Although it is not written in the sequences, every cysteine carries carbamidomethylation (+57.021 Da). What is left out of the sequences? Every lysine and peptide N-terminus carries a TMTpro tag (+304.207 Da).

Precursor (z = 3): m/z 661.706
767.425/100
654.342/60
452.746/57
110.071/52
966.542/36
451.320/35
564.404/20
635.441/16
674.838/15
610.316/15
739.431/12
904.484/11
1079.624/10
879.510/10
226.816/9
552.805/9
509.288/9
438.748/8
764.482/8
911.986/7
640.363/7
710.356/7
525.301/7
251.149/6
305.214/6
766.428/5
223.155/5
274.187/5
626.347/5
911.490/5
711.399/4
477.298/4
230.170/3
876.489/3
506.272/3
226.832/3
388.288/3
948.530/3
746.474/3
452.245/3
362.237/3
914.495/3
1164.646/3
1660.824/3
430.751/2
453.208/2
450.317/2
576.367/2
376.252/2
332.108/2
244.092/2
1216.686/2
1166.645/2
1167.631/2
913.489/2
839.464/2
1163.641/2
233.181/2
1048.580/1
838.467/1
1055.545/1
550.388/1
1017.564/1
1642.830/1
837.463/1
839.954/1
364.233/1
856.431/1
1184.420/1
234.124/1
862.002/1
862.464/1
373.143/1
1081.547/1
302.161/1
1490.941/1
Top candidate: GYEIHISDEALK
Certainty: very strong, 99%
Formula: C77[13C]14H145N17[15N]4O27
Cleavages seen: 11 of 11
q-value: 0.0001
Order taken from the database: none
Peaks accounted for:
767.43  b4
654.34  b3
452.75  b5(2+)
110.07  imm H
966.54  y6
451.32  y1
564.40  y2
635.44  y3
674.84  b9(2+)
610.32  b8(2+)
739.43  a4
904.48  b5
1079.62  y7
879.51  y5
552.81  b7(2+)
509.29  b6(2+)
764.48  y4
710.36  b10(2+)
525.30  b2
251.15  internal IH
305.21  whole tag
223.16  internal IH-CO
626.35  a3
876.49  a5
948.53  y6-H2O
746.47  y4-H2O
362.24  b1
453.21  internal HISD
332.11  internal SDE
1216.69  y8
1017.56  b6
364.23  internal IHI

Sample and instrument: The sample was digested using trypsin. What were the spectra measured on? Orbitrap Fusion Lumos.